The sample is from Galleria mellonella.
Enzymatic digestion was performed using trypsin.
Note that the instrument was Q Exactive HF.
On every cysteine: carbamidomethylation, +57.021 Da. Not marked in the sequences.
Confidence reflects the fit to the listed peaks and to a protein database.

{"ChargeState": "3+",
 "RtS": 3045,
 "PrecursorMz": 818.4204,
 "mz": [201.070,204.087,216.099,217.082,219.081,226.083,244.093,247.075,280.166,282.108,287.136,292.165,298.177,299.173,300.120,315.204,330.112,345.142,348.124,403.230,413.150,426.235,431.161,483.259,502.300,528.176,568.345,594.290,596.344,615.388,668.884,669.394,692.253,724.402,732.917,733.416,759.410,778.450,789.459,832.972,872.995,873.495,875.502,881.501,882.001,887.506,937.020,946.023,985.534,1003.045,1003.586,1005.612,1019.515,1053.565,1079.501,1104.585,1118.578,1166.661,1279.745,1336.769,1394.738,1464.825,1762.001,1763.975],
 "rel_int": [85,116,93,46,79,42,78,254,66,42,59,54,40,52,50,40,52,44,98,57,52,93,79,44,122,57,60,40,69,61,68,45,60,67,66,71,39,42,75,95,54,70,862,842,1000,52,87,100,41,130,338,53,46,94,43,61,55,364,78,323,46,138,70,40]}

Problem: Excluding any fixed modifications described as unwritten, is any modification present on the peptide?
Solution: The answer is no.

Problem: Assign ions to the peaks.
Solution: 882.001 [y15^2+i]; 875.502 [y7]; 881.501 [y15^2]; 1166.661 [y9]; 1336.769 [y11]; 247.075 [b2]; 1464.825 [y12]; 1003.045 [y17^2]; 502.300 [y4]; 946.023 [y16^2]; 348.124 [b3]; 832.972 [y14^2]; 1053.565 [y18^2]; 426.235 [internal-PSLQ]; 216.099 [internal-TN]; 937.020 [y16-H2O^2]; 219.081 [a2]; 431.161 [b4-H2O]; 244.093 [internal-NE]; 1279.745 [y10]; 789.459 [y13^2]; 733.416 [y12^2+i]; 1762.001 [y15]; 873.495 [y15-NH3^2+i]; 596.344 [internal-PSLQGL]; 668.884 [y11^2]; 724.402 [y12-NH3^2]; 280.166 [internal-PSL-H2O]; 732.917 [y12^2]; 615.388 [y5]; 692.253 [b6]; 287.136 [y2-NH3]; 403.230 [y3]; 292.165 [internal-YK]; 872.995 [y15-NH3^2]; 330.112 [b3-H2O]; 299.173 [internal-LQG]; 217.082 [internal-DT]; 483.259 [internal-PSLQG]; 345.142 [internal-TNE]; 778.450 [y6]; 226.083 [internal-NE-H2O]; 298.177 [internal-PSL]

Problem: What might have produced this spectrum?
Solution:
1. MDTTNEPSLQGLYKPYIVVER (confidence 99%)

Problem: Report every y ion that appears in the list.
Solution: y3, y4, y5, y6, y7, y9, y10, y11, y12, y13, y14, y15, y16, y17 and y18.